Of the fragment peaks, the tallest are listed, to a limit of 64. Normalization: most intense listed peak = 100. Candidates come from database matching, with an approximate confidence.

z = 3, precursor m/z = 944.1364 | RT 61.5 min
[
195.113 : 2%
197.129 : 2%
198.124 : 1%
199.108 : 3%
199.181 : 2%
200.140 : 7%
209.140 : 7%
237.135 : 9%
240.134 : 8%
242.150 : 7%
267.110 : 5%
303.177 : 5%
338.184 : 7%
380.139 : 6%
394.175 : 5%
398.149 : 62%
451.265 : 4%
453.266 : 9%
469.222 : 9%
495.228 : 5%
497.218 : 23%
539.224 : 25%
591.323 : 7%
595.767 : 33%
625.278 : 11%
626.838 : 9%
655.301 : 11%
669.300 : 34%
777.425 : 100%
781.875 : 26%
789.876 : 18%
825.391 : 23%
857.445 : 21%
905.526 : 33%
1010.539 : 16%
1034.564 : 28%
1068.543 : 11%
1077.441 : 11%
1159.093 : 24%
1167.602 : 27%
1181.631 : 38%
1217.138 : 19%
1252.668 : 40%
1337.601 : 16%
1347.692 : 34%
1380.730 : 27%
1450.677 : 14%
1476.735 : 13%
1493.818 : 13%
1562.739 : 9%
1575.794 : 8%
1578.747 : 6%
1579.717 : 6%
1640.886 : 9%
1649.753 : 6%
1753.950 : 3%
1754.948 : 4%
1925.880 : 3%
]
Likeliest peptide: MEHVQADHELFLQAFEKPTQIYR
Confidence: 0.99
Not ruled out: none found
Error: -1.2 ppm
Share of listed intensity explained: 83%
Bonds covered: 16 of 22
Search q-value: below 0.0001
Protein: Polycomb protein Suz12 (Suz12, Q80U70)
Taxon: Mus musculus
Residues the ladder does not order: M1-E2, A6-D7, H8-E9, P18-Q20, Y22-R23
What each peak is:
ion	m/z
y(6)+	777.425
b(3)+	398.149
y(10)+	1252.668
y(9)+	1181.631
b(11)++	669.300
y(7)+	905.526
b(10)++	595.767
y(8)+	1034.564
y(19)++	1167.602
y(11)+	1380.730
b(9)++	539.224
y(19)-NH3++	1159.093
b(14)++	825.391
b(4)+	497.218
y(21)+++	857.445
y(20)++	1217.138
b(13)++	789.876
b(11)+	1337.601
y(16)++	1010.539
b(12)+	1450.677
y(12)+	1493.818
b(9)+	1077.441
b(5)+	625.278
a(4)+	469.222
y(7)++	453.266
y(13)+	1640.886
internal HV	237.135
y(10)++	626.838
y(9)++	591.323
internal HV-CO	209.140
y(2)+	338.184
internal LQ	242.150
b(13)+	1578.747
b(14)+	1649.753
b(3)-H2O+	380.139
internal EH	267.110
y(3)+	451.265
y(14)+ M+1	1754.948
b(16)+	1925.880
y(14)+	1753.950
internal PT	199.108

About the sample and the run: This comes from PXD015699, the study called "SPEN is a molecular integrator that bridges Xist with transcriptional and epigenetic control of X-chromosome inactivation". Sample species: Mus musculus. The peptides result from digestion with trypsin. Instrument: Q Exactive HF-X (fragmentation by HCD).